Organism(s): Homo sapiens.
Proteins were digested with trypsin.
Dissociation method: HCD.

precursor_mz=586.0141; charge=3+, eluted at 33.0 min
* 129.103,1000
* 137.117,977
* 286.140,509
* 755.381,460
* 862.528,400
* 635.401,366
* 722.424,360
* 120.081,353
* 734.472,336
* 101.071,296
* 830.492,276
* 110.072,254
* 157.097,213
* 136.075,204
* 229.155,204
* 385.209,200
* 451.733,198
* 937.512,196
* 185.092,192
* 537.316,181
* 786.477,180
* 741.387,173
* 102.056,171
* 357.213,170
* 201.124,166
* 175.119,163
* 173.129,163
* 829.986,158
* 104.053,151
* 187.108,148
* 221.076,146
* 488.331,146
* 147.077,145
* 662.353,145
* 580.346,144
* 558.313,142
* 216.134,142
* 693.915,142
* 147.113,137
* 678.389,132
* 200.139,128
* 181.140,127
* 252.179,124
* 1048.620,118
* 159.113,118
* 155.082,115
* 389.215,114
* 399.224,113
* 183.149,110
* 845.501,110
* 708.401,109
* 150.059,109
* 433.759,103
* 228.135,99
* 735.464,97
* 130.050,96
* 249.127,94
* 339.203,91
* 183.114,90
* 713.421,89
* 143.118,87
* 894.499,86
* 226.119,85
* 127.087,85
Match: PSKGPLQSVQVFGRKK
Conf.: near certain, 99%
Elemental formula: C79H134N24O21; Calculated mass: 1755.0155 Da; Error: +2.8 ppm; Backbone bonds with an ion: 11 of 15; Source protein: Small ribosomal subunit protein uS9 (RPS16, P62249); Residues: 2-17; Organism: Homo sapiens; Order not fixed by the main ion series: P5-L6, S8-V9, G13-K15
What each peak is:
m/z 147.113: y1
m/z 488.331: y4
m/z 635.401: y5
m/z 734.472: y6
m/z 862.528: y7
m/z 1048.620: y9
m/z 693.915: y12(2+)
m/z 722.424: y13(2+)
m/z 786.477: y14(2+)
m/z 829.986: y15(2+)
m/z 185.092: b2
m/z 157.097: b3(2+)
m/z 580.346: b6
m/z 708.401: b7
m/z 894.499: b9
m/z 129.103: y1-H2O
m/z 845.501: y7-NH3
m/z 713.421: y13-H2O(2+)
m/z 389.215: b8-H2O(2+)
m/z 339.203: internal-PLQ
m/z 101.071: Imm-Q
m/z 120.081: Imm-F
m/z 830.492: y15(2+) isotope